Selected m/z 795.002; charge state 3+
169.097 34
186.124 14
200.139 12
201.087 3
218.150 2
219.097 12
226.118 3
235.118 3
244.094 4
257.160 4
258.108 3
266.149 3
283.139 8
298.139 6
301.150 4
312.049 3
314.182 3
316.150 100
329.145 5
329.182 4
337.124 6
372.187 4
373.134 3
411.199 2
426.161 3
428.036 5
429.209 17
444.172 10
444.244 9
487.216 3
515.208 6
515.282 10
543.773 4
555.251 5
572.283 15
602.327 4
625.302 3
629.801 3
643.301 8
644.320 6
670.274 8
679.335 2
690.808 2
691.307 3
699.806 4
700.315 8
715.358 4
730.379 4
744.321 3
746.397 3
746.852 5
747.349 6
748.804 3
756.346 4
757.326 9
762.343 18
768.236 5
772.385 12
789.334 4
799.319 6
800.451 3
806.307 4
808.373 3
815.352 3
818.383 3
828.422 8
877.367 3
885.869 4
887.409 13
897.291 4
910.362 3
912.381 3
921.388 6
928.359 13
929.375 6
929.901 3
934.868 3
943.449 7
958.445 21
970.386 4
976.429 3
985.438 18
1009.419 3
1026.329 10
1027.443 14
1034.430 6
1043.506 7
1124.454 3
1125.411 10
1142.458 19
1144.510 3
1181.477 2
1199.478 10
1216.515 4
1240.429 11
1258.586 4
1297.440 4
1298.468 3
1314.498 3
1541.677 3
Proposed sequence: KGAGDGS(ph)DEEVDGKADGAEAKPAE
Confidence: very strong
Alternatives: none in contention
Elemental formula: C92H148N27O45P
Matched intensity: 74%
Measured neutral mass: 2381.984 Da
Ion assignments:
| m/z | ion |
|---|---|
| 169.097 | b2-NH3 |
| 186.124 | b2 |
| 200.139 | KA internal |
| 201.087 | y2-H2O |
| 219.097 | y2 |
| 244.094 | AGD internal |
| 257.160 | b3 |
| 258.108 | GAE internal |
| 298.139 | y3-H2O |
| 301.150 | DGK internal |
| 314.182 | b4 |
| 316.150 | y3 |
| 329.145 | GAEA internal |
| 329.182 | EAK internal |
| 372.187 | DGKA internal |
| 373.134 | DGAE internal |
| 411.199 | b5-H2O |
| 429.209 | b5 |
| 444.244 | y4 |
| 515.282 | y5 |
| 543.773 | y11^2+ |
| 555.251 | b7-H3PO4 |
| 572.283 | y12^2+ |
| 629.801 | y13^2+ |
| 644.320 | y6 |
| 670.274 | b8-H3PO4 |
| 679.335 | y14^2+ |
| 699.806 | b15-H3PO4^2+ |
| 715.358 | y7 |
| 748.804 | b15^2+ |
| 757.326 | b16-H3PO4^2+ |
| 762.343 | prec-H3PO4^3+ |
| 772.385 | y8 |
| 789.334 | prec-NH3^3+ |
| 799.319 | b9-H3PO4 |
| 806.307 | b16^2+ |
| 808.373 | y16^2+ |
| 885.869 | b19-H3PO4^2+ |
| 887.409 | y9 |
| 897.291 | b9 |
| 921.388 | b20-H3PO4^2+ |
| 928.359 | b10-H3PO4 |
| 934.868 | b19^2+ |
| 958.445 | y10 |
| 970.386 | b20^2+ |
| 985.438 | b21-H3PO4^2+ |
| 1026.329 | b10 |
| 1027.443 | b11-H3PO4 |
| 1034.430 | b21^2+ |
| 1125.411 | b11 |
| 1142.458 | b12-H3PO4 |
| 1199.478 | b13-H3PO4 |
| 1240.429 | b12 |
| 1258.586 | y13 |
| 1297.440 | b13 |

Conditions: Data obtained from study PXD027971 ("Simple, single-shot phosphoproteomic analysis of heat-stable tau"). Organisms in this study: Macaca mulatta and Rattus norvegicus. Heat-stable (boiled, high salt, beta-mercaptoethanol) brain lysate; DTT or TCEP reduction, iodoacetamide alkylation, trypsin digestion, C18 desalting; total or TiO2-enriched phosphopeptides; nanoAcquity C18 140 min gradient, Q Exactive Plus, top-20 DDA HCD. Recorded for this sample: material: dorsolateral prefrontal cortex; time: 28.6 years of age; age group: aged; extract: heat-stable fraction, TiO2 phosphopeptide enrichment. The enzyme used for digestion was trypsin.